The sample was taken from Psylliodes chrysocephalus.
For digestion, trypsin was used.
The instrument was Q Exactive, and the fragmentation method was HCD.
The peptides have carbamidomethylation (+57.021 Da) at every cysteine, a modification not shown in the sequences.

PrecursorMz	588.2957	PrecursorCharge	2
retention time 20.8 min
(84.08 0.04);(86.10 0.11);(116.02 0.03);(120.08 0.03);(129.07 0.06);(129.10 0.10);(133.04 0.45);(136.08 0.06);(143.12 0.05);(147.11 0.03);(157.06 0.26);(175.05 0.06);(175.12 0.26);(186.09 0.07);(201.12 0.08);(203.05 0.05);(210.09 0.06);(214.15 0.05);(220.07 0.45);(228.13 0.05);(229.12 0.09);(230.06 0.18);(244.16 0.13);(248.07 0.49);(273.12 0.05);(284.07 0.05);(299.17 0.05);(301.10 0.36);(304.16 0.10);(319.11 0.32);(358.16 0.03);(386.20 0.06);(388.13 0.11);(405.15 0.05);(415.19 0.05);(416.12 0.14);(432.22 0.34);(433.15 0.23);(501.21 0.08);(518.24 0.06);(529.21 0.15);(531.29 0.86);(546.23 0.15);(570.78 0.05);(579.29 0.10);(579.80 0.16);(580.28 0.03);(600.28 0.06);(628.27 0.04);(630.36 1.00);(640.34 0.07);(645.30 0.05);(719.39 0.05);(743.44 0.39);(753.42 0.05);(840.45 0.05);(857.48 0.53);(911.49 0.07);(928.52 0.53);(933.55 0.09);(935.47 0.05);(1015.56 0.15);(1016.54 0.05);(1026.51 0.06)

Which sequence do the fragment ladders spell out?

For precursor m/z 588.2957 and charge 2+: neutral mass 1174.577 Da.

Start at 19.018 (water plus a proton) and follow the y series from the C-terminus:
y1 175.12: +156.10 = R
y2 304.16: +129.04 = E
y3 432.22: +128.06 = Q
y4 531.29: +99.07 = V
y5 630.36: +99.07 = V
y6 743.44: +113.08 = L/I
y7 857.48: +114.04 = N
y8 928.52: +71.04 = A
y9 1015.56: +87.04 = S
Step from the last y ion to MH+: 160.02 = C(+57.02)

b series, read from the N-terminus, beginning at a proton (1.007):
b2 248.07: +247.06 = perhaps C(+57.02) + S (order unknown)
b3 319.11: +71.04 = A
b4 433.15: +114.04 = N
b5 546.23: +113.08 = L/I
b6 645.30: +99.07 = V

Match = CSANLVVQER, mass (calc.) = 1174.576 Da. Note that the steps do not separate L from I.

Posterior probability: 0.99
Identified fragments: 630.36: y5, 531.29: y4, 857.48: y7, 928.52: y8, 248.07: b2, 220.07: a2, 133.04: a1, 743.44: y6, 301.10: b3-H2O, 432.22: y3, 319.11: b3, 175.12: y1, 433.15: b4, 230.06: b2-H2O, 529.21: b5-NH3, 546.23: b5, 1015.56: y9, 416.12: b4-NH3, 86.10: immonium L/I, 579.29: prec-H2O++, 304.16: y2, 911.49: y8-NH3, 186.09: internal AN, 518.24: a5, 386.20: internal SANL, 840.45: y7-NH3, 405.15: a4, 273.12: internal SAN, 228.13: internal NL, 299.17: internal ANL, 415.19: y3-NH3, 645.30: b6, 628.27: b6-NH3